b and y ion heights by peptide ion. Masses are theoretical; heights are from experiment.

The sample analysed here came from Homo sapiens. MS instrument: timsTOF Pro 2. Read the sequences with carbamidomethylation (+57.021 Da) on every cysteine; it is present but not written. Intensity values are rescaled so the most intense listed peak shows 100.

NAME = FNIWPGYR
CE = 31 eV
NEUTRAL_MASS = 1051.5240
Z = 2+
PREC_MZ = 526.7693
|m/z (Th)|Relative (%)|Ion|
|-----|-----|-----|
|905.463|53|y7|
|791.420|61|y6|
|678.336|58|y5|
|561.282|40|b4|
|492.257|100|y4|
|395.204|54|y3|
|375.203|68|b3|
|262.119|88|b2|

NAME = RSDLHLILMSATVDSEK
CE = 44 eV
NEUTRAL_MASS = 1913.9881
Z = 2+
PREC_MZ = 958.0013
|m/z (Th)|Relative (%)|Ion|
|-----|-----|-----|
|1552.815|19|b14|
|1193.608|33|y11|
|1080.524|30|y10|
|967.440|6|y9|
|948.562|24|b8|
|836.400|14|y8|
|835.478|20|b7|
|722.394|100|b6|
|678.330|23|y6|
|609.310|38|b5|
|478.214|27|y4|
|472.251|32|b4|
|359.167|31|b3|

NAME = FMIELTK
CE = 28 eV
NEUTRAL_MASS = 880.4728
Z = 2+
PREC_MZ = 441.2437
|m/z (Th)|Relative (%)|Ion|
|-----|-----|-----|
|734.412|96|y6|
|603.371|100|y5|
|490.287|63|y4|
|392.200|33|b3|
|361.245|26|y3|
|279.116|54|b2|
|248.160|34|y2|

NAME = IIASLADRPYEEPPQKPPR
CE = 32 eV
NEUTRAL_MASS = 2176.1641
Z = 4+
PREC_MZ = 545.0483
|m/z (Th)|Relative (%)|Ion|
|-----|-----|-----|
|1077.569|29|y9|
|976.005|33|y17++|
|948.526|20|y8|
|940.487|100|y16++|
|896.971|52|y15++|
|840.933|37|b15++|
|840.429|61|y14++|
|819.484|49|y7|
|728.378|25|b13++|
|722.431|45|y6|
|625.378|50|y5|
|615.330|25|b11++|
|498.329|38|b5|
|497.319|10|y4|
|410.245|47|y7++|
|369.224|65|y3|
|361.719|48|y6++|
|227.175|33|b2|

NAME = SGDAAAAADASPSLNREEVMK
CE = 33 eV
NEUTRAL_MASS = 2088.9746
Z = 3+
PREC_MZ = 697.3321
|m/z (Th)|Relative (%)|Ion|
|-----|-----|-----|
|905.451|45|y7|
|880.436|67|y17++|
|844.917|100|y16++|
|809.399|99|y15++|
|773.880|95|y14++|
|615.273|17|b8|
|402.162|36|b5|
|331.125|65|b4|
|278.153|68|y2|

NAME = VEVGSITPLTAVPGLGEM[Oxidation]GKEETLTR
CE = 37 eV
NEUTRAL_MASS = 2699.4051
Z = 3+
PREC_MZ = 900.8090
|m/z (Th)|Relative (%)|Ion|
|-----|-----|-----|
|1533.758|58|y14|
|1058.551|100|y20++|
|1008.028|61|y19++|
|959.501|86|y18++|
|767.383|65|y14++|
|686.372|63|b7|
|633.803|69|y11++|
|490.298|28|y4|
|472.240|24|b5|

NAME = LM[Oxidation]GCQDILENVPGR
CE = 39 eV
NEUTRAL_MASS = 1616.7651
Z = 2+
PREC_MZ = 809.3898
|m/z (Th)|Relative (%)|Ion|
|-----|-----|-----|
|1300.631|47|y11|
|1190.518|8|b10|
|1140.601|32|y10|
|1076.475|16|b9|
|1012.542|29|y9|
|947.432|26|b8|
|897.515|40|y8|
|834.348|37|b7|
|784.431|41|y7|
|721.264|32|b6|
|671.347|41|y6|
|542.305|40|y5|
|478.179|50|b4|
|428.262|51|y4|
|329.193|100|y3|

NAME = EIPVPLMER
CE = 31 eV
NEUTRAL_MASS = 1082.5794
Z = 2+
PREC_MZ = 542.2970
|m/z (Th)|Relative (%)|Ion|
|-----|-----|-----|
|841.460|80|y7|
|645.339|100|y5|
|435.202|43|y3|
|340.187|47|b3|
|304.162|26|y2|

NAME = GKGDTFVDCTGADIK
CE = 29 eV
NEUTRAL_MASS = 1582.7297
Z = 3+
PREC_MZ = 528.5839
|m/z (Th)|Relative (%)|Ion|
|-----|-----|-----|
|978.456|81|y9|
|820.384|81|b8|
|764.361|38|y7|
|671.303|100|y12++|
|606.288|53|b6|
|604.330|90|y6|
|503.282|58|y5|
|459.220|73|b5|
|260.197|59|y2|